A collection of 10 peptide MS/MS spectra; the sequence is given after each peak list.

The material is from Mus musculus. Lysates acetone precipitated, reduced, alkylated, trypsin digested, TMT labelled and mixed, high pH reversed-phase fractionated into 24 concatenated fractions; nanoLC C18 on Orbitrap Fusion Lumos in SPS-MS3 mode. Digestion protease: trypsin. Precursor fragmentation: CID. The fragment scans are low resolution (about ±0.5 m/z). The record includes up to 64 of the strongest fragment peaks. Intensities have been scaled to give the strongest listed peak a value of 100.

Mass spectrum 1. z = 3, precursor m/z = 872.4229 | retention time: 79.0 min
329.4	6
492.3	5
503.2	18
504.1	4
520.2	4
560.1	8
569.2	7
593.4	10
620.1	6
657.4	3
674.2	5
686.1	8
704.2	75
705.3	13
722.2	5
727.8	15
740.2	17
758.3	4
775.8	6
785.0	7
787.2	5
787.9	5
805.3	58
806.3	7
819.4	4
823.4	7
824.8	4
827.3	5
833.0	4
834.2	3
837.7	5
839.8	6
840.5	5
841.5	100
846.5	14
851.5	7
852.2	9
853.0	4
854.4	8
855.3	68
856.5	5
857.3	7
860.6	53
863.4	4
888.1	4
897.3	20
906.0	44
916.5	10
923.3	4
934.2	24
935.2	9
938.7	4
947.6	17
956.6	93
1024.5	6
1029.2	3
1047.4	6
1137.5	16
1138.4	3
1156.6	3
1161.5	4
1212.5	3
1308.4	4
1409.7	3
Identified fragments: y4 = 520.2 | y6 = 704.2 | y7 = 805.3 | y8 = 934.2 | y9 = 1047.4 | y10 = 1161.5 | y13++ = 740.2 | y15++ = 846.5 | b3 = 503.2 | b7 = 923.3 | b8 = 1024.5 | b9 = 1137.5 | b12++ = 727.8 | b13++ = 785.0 | b14++ = 841.5 | b15++ = 906.0 | b16++ = 956.6 | b13-H2O++ = 775.8 | b16-H2O++ = 947.6 | b15-H2O++ or b15-NH3++ = 897.3 | b3 iso1 = 504.1 | y6 iso1 = 705.3 | y7 iso1 = 806.3 | y8 iso1 = 935.2 | b9 iso1 = 1138.4
Interpretation: [TMT6plex]-GDTPPPETITDTNLETPSDTER
Estimated probability: 0.90
Elemental formula: C106[13C]4H176N27[15N]O45
Mass error: +0.8 ppm
Share of listed intensity explained: 65%

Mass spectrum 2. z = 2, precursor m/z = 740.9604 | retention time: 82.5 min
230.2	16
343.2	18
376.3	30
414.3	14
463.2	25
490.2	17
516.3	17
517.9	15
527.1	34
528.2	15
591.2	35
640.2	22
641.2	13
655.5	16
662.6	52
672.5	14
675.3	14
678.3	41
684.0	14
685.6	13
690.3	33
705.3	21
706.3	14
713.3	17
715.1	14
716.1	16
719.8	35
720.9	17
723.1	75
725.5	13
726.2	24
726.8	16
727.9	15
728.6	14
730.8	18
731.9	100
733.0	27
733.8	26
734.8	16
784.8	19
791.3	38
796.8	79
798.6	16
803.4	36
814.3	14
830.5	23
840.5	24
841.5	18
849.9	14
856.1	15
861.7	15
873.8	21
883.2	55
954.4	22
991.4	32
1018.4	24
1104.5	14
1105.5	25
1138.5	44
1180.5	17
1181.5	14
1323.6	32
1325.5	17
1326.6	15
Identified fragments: y1 = 376.3 | y2 = 463.2 | y3 = 591.2 | y4 = 678.3 | y5 = 791.3 | y7 = 991.4 | y8 = 1138.5 | b1 = 343.2 | b2 = 490.2 | b4 = 690.3 | b5 = 803.4 | b7 = 1018.4 | b8 = 1105.5 | parent-H2O++ = 731.9
Interpretation: [TMT6plex]-IFSILSQSK[TMT6plex]
Estimated probability: 0.99
Elemental formula: C63[13C]8H119N13[15N]2O18
Mass error: -0.3 ppm
Share of listed intensity explained: 31%

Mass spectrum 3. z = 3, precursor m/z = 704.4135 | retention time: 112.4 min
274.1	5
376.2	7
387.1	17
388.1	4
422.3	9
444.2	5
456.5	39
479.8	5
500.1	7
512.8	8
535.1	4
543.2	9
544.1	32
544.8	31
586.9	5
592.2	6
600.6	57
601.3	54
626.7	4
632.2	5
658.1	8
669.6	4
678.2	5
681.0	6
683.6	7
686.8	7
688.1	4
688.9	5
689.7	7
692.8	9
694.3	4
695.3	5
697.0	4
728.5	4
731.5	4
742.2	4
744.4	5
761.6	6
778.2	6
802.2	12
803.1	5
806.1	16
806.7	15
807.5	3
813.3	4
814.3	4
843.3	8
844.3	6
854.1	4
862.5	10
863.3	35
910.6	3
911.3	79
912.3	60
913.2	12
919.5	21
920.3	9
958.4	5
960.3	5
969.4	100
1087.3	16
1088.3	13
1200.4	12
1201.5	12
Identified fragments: y2 = 274.1 | y3 = 387.1 | y4 = 500.1 | y7 = 814.3 | y8 = 911.3 | y8++ = 456.5 | y9++ = 512.8 | b2 = 444.2 | b3 = 543.2 | b6 = 744.4 | b7 = 843.3 | b7++ = 422.3 | b8 = 958.4 | b9 = 1087.3 | b9++ = 544.1 | b10 = 1200.4 | b10++ = 600.6 | b12++ = 692.8 | b14++ = 806.1 | b15++ = 863.3 | b16++ = 919.5 | b17++ = 969.4 | y3 iso1 = 388.1 | b9 iso1 = 1088.3
Interpretation: [TMT6plex]-TLVGSGVDELPSNILLVR
Estimated probability: 0.99
Elemental formula: C91[13C]4H164N23[15N]O29
Mass error: -0.7 ppm
Share of listed intensity explained: 58%

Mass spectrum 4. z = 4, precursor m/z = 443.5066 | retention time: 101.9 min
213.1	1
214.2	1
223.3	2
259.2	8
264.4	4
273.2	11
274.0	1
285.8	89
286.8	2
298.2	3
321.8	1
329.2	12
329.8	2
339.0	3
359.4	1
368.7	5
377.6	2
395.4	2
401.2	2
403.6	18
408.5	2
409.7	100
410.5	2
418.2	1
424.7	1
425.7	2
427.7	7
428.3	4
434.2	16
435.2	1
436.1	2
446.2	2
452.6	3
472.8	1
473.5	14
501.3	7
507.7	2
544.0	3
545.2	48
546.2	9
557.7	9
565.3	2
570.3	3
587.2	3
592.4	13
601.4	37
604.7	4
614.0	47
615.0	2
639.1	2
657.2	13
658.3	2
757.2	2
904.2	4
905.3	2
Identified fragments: y2 = 473.5 | y3 = 570.3 | y3++ = 285.8 | y4 = 657.2 | y4++ = 329.2 | y6++ = 434.2 | y7++ = 507.7 | y8++ = 565.3 | y9++ = 614.0 | b3 = 545.2 | b3++ = 273.2 | b5 = 757.2 | b6 = 904.2 | b6++ = 452.6 | b7++ = 501.3 | b8++ = 557.7 | b9++ = 601.4 | b9-H2O++ = 592.4 | b3 iso1 = 546.2 | y4 iso1 = 658.3 | b6 iso1 = 905.3
Interpretation: [TMT6plex]-ESVPDFPLSPPK[TMT6plex]
Estimated probability: 0.99
Elemental formula: C77[13C]8H133N15[15N]2O23
Mass error: +0.2 ppm
Share of listed intensity explained: 64%

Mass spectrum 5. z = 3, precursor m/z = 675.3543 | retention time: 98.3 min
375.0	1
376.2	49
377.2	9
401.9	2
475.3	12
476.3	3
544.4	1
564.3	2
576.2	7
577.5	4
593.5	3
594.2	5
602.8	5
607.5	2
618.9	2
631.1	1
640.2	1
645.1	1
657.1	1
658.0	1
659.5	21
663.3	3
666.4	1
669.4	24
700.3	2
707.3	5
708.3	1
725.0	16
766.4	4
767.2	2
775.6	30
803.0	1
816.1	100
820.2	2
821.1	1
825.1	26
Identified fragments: y1 = 376.2 | y2 = 475.3 | y4 = 707.3 | b8++ = 602.8 | b9++ = 659.5 | b10++ = 725.0 | b11++ = 775.6 | b12++ = 825.1 | b11-H2O++ = 766.4 | b12-H2O++ = 816.1 | parent-H2O+++ = 669.4 | y1 iso1 = 377.2 | y2 iso1 = 476.3 | y4 iso1 = 708.3
Interpretation: [TMT6plex]-DYSEMYSVIMTVK[TMT6plex]
Estimated probability: 0.90
Elemental formula: C85[13C]8H148N16[15N]2O27S2
Mass error: -0.1 ppm
Share of listed intensity explained: 87%

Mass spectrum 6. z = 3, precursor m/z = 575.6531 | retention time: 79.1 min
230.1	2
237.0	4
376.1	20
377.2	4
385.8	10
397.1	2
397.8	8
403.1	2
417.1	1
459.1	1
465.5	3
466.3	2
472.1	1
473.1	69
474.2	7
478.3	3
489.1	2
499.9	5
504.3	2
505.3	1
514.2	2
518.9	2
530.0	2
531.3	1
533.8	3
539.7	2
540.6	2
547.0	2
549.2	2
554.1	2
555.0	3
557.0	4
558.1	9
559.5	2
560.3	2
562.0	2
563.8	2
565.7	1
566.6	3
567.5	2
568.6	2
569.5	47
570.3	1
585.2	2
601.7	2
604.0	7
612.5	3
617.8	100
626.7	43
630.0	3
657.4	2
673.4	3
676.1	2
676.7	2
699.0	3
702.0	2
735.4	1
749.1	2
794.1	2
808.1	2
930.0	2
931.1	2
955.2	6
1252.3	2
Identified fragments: y1 = 376.1 | y2 = 473.1 | y2++ = 237.0 | y4 = 673.4 | y5++ = 385.8 | y10++ = 699.0 | b6 = 955.2 | b6++ = 478.3 | b9++ = 626.7 | b9-H2O++ = 617.8 | parent-H2O+++ = 569.5 | y1 iso1 = 377.2 | y2 iso1 = 474.2
Interpretation: [TMT6plex]-VC[Carbamidomethyl]FGDFPTVPK[TMT6plex]
Estimated probability: 0.99
Elemental formula: C75[13C]8H127N15[15N]2O20S
Mass error: +0.1 ppm
Share of listed intensity explained: 72%

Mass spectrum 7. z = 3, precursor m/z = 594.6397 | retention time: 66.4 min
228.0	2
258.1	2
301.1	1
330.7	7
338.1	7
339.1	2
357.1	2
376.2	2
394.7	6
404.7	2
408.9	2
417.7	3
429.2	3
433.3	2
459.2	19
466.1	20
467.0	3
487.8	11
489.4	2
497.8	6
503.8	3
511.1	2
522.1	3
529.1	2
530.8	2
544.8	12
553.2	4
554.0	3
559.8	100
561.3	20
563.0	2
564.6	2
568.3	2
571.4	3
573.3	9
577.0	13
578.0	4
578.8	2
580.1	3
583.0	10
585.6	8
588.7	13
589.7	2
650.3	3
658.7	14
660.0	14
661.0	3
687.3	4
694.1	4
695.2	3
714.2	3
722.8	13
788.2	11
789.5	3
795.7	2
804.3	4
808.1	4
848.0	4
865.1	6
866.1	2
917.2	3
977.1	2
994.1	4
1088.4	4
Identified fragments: y2 = 338.1 | y4 = 466.1 | y6 = 694.1 | y7 = 808.1 | y8 = 865.1 | y9 = 994.1 | y9++ = 497.8 | b4 = 660.0 | b5 = 788.2 | b6 = 917.2 | b6++ = 459.2 | b7++ = 487.8 | b8 = 1088.4 | b8++ = 544.8 | b10++ = 658.7 | b11++ = 687.3 | b12++ = 722.8 | b13++ = 804.3 | y5-H2O = 577.0 | b3 or y10++ = 561.3 | parent-H2O+++ = 588.7 | y4 iso1 = 467.0 | y5-H2O iso1 = 578.0 | b4 iso1 = 661.0 | y8 iso1 = 866.1
Interpretation: [TMT6plex]-TVMVQEGNVEGAYR
Estimated probability: 0.99
Elemental formula: C73[13C]4H125N20[15N]O25S
Mass error: -0.5 ppm
Share of listed intensity explained: 50%

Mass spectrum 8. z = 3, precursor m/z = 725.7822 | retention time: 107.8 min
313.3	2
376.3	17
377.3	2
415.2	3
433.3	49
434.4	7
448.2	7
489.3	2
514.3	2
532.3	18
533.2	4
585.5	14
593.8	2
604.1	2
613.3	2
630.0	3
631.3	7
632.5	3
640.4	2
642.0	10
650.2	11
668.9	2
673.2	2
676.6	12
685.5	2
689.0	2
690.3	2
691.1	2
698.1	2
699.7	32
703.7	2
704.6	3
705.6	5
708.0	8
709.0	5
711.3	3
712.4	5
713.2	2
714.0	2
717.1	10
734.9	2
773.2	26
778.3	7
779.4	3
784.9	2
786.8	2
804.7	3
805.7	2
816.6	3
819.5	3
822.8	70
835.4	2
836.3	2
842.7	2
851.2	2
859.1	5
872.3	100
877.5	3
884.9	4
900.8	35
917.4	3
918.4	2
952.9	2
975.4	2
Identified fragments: y1 = 376.3 | y2 = 433.3 | y3 = 532.3 | y4 = 631.3 | y6 = 877.5 | y11++ = 630.0 | b7 = 917.4 | b12++ = 650.2 | b13++ = 699.7 | b14++ = 773.2 | b15++ = 822.8 | b16++ = 872.3 | b17++ = 900.8 | y2-H2O = 415.2 | y1 iso1 = 377.3 | y2 iso1 = 434.4 | y3 iso1 = 533.2 | y4 iso1 = 632.5 | b7 iso1 = 918.4
Interpretation: [TMT6plex]-TGLLGFVGPGGLVFVVGK[TMT6plex]
Estimated probability: 0.90
Elemental formula: C99[13C]8H173N21[15N]2O24
Mass error: +0.7 ppm
Share of listed intensity explained: 71%

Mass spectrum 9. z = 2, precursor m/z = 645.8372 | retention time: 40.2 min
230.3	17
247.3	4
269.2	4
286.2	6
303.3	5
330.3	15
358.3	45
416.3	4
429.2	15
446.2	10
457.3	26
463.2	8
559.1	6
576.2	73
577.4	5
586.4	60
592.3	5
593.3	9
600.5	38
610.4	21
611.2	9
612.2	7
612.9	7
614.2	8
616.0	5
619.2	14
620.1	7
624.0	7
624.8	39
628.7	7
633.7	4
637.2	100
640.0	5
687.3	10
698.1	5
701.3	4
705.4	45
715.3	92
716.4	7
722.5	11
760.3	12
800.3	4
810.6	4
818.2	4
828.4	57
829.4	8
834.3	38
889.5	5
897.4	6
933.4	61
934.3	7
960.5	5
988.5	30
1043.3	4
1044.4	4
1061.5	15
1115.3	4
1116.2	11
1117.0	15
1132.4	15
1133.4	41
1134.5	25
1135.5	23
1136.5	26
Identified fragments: y2 = 303.3 | y3 = 463.2 | y4 = 576.2 | y5 = 705.4 | y6 = 834.3 | y7 = 933.4 | b1 = 358.3 | b2 = 457.3 | b3 = 586.4 | b4 = 715.3 | b5 = 828.4 | b6 = 988.5 | y2-NH3 = 286.2 | y3-NH3 = 446.2 | y4-NH3 = 559.1 | b5-H2O = 810.6 | a1 = 330.3 | a2 = 429.2 | a6 = 960.5 | y5-H2O or a4 = 687.3 | parent-H2O++ = 637.2 | y4 iso1 = 577.4 | b4 iso1 = 716.4 | b5 iso1 = 829.4 | y7 iso1 = 934.3
Interpretation: [TMT6plex]-QVEELC[Carbamidomethyl]QR
Estimated probability: 0.99
Elemental formula: C50[13C]4H92N15[15N]O18S
Mass error: -0.2 ppm
Share of listed intensity explained: 62%

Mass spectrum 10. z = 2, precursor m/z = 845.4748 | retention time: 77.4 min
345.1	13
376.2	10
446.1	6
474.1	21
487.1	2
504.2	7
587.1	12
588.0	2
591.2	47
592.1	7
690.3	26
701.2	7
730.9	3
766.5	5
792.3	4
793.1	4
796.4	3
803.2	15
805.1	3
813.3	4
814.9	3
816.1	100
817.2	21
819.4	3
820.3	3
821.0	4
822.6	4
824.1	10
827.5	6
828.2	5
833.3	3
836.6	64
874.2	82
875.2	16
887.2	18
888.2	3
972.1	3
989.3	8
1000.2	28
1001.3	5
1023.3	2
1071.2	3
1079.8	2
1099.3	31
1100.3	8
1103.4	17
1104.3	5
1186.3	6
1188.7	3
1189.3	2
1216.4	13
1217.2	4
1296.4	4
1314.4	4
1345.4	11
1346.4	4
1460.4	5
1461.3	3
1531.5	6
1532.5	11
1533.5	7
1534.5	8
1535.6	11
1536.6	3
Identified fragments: y1 = 376.2 | y2 = 504.2 | y3 = 591.2 | y4 = 690.3 | y5 = 803.2 | y6 = 874.2 | y7 = 989.3 | y8 = 1103.4 | y9 = 1216.4 | y10 = 1345.4 | b1 = 345.1 | b2 = 474.1 | b3 = 587.1 | b4 = 701.2 | b5 = 816.1 | b6 = 887.2 | b7 = 1000.2 | b8 = 1099.3 | b9 = 1186.3 | b10 = 1314.4 | y2-NH3 = 487.1 | b10-H2O = 1296.4 | a2 = 446.1 | parent-H2O++ = 836.6 | b3 iso1 = 588.0 | y3 iso1 = 592.1 | b5 iso1 = 817.2 | y6 iso1 = 875.2 | b6 iso1 = 888.2 | b7 iso1 = 1001.3 | b8 iso1 = 1100.3 | y8 iso1 = 1104.3 | y9 iso1 = 1217.2 | y10 iso1 = 1346.4
Interpretation: [TMT6plex]-DEINDALVSQK[TMT6plex]
Estimated probability: 0.99
Elemental formula: C67[13C]8H126N16[15N]2O25
Mass error: -0.0 ppm
Share of listed intensity explained: 82%